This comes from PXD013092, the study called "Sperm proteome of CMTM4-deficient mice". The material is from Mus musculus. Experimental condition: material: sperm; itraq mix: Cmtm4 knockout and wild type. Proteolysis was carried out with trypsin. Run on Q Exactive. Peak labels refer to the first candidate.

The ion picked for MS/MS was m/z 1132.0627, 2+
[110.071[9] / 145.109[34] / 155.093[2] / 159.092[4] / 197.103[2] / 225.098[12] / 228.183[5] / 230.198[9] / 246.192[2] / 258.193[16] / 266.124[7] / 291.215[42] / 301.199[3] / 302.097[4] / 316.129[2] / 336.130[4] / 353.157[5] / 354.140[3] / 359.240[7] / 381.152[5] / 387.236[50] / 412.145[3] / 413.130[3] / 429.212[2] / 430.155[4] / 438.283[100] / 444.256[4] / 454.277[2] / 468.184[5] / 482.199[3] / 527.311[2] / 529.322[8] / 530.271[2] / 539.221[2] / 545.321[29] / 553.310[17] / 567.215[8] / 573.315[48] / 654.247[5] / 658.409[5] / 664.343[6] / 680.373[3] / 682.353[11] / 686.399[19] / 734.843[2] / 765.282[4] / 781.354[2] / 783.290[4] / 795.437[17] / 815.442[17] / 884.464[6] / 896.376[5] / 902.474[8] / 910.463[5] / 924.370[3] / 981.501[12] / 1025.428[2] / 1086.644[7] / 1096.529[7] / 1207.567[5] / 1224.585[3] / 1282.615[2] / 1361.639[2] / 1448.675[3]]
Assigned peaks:
ion	m/z
y1	291.215
y2	438.283
y3	553.310
y4	682.353
y5	795.437
y6	910.463
y7	981.501
y8	1096.529
y9	1224.585
y10	1361.639
y11	1448.675
b1	258.193
b2	387.236
b3	573.315
b4	686.399
b5	815.442
b6	902.474
b9	1282.615
b11^2	734.843
y4-H2O	664.343
y9-NH3	1207.567
b6-H2O	884.464
a1	230.198
a2	359.240
a3	545.321
a4	658.409
int. SH-CO	197.103
int. SH	225.098
int. HQ	266.124
int. DAD	302.097
int. EW	316.129
int. ESH-H2O	336.130
int. SHQ	353.157
int. ESH	354.140
int. HQD	381.152
int. EWL	429.212
int. QDAD	430.155
int. SHQD	468.184
int. ESHQ	482.199
H immonium	110.071
W immonium	159.092
whole tag	145.109
Candidate: [+144.1021]-IEWLESHQDADIEDFK[+144.1021]
Certainty: confident
Mods: an iTRAQ 4-plex tag on the N-terminus and an iTRAQ 4-plex tag on K16 | Theoretical neutral mass: 2262.1048 Da | Intensity explained: 87% | Bonds covered: 15 of 15 | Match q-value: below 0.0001